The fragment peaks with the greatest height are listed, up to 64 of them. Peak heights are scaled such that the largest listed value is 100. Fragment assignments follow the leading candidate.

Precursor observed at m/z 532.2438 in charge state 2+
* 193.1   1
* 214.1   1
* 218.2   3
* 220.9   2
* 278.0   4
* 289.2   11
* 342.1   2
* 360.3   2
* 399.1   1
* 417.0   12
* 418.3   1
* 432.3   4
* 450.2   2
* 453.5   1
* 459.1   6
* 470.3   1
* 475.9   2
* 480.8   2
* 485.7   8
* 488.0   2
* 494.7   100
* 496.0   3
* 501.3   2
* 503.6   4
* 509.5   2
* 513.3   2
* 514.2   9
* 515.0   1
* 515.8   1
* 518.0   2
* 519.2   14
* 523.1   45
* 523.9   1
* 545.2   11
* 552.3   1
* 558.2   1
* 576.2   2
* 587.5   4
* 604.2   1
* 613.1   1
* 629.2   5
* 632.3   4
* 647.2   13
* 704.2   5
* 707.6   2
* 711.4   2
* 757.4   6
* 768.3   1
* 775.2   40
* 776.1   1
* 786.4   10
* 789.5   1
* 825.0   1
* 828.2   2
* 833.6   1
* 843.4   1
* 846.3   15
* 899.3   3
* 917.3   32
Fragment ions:
218.2  y3
289.2  y4
417.0  y6
488.0  y7
545.2  y8
632.3  y9
786.4  y11
220.9  b2
278.0  b3
432.3  b5
519.2  b6
647.2  b8
704.2  b9
775.2  b10
846.3  b11
917.3  b12
629.2  b8-H2O
757.4  b10-H2O
899.3  b12-H2O
523.1  prec-H2O++
776.1  b10 M+1
Top candidate: GYGPGSGAGAAAAG
Confidence in the match: 99%
PTMs: none
Formula: C44H66N14O17
Mass error: +0.0 ppm
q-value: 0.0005
Observed mass: 1062.473 Da
Termini: one end was not made by the enzyme
Stretches of unproven order: G1-Y2, P4-G5, A13-G14

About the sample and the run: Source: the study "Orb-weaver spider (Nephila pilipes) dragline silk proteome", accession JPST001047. Biological source: Nephila pilipes. Recorded for this sample: material: dragline silk. Proteolysis was carried out with trypsin. MS instrument: LTQ Orbitrap. The fragment scans are low resolution (about ±0.5 m/z).